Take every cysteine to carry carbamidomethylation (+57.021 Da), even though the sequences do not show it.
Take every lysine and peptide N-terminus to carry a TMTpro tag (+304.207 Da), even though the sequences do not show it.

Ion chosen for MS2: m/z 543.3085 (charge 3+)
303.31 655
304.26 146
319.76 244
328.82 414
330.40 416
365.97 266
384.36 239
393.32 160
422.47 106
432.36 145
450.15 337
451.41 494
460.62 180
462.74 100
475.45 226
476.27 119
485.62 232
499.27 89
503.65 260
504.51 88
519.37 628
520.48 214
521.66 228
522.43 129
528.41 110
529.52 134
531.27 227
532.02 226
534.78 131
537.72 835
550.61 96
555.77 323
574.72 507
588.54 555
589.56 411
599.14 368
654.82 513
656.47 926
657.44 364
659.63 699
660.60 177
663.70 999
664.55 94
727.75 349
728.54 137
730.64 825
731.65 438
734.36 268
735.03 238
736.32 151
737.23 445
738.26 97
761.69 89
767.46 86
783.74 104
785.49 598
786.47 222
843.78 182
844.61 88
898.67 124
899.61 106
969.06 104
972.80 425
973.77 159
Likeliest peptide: GLLAALEHSEQR
Estimated confidence: very high
PTMs: only the fixed ones; Formula: C64[13C]7H119N19[15N]2O22; Calculated mass: 1626.9014 Da; Share of listed intensity explained: 62%; Bonds covered: 10 of 11; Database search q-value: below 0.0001; Protein: Regulator of telomere elongation helicase 1 (RTEL1, Q9NZ71); Protein positions: 833-844; Observed mass: 1626.904 Da; Order not shown by the fragments: G1-L2
Matched peaks:
303.31 655 y2
304.26 146 ?
319.76 244 ?
328.82 414 y5 2+
330.40 416 ?
365.97 266 ?
384.36 239 ?
393.32 160 y6 2+
422.47 106 b6 2+
432.36 145 y3
450.15 337 y7 2+
451.41 494 ?
460.62 180 ?
462.74 100 ?
475.45 226 b2
476.27 119 ?
485.62 232 y8 2+
499.27 89 ?
503.65 260 ?
504.51 88 ?
519.37 628 y4
520.48 214 y4 M+1
521.66 228 ?
522.43 129 ?
528.41 110 ?
529.52 134 ?
531.27 227 ?
532.02 226 ?
534.78 131 ?
537.72 835 precursor-H2O 3+
550.61 96 ?
555.77 323 b8 2+
574.72 507 ?
588.54 555 b3
589.56 411 ?
599.14 368 b9 2+
654.82 513 ?
656.47 926 y5
657.44 364 y5 M+1
659.63 699 b4
660.60 177 b4 M+1
663.70 999 b10 2+
664.55 94 ?
727.75 349 b11 2+
728.54 137 ?
730.64 825 b5
731.65 438 b5 M+1
734.36 268 ?
735.03 238 ?
736.32 151 ?
737.23 445 ?
738.26 97 ?
761.69 89 ?
767.46 86 ?
783.74 104 ?
785.49 598 y6
786.47 222 y6 M+1
843.78 182 b6
844.61 88 b6 M+1
898.67 124 y7
899.61 106 ?
969.06 104 ?
972.80 425 b7
973.77 159 b7 M+1

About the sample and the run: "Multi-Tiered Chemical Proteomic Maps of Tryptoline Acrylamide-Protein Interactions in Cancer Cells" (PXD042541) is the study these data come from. Species: Homo sapiens. Sample conditions: strain: Ramos; material: cells. Proteins were cut into peptides with trypsin. The fragmentation method was CID. Fragments were measured at unit resolution, so match them within 0.5 m/z.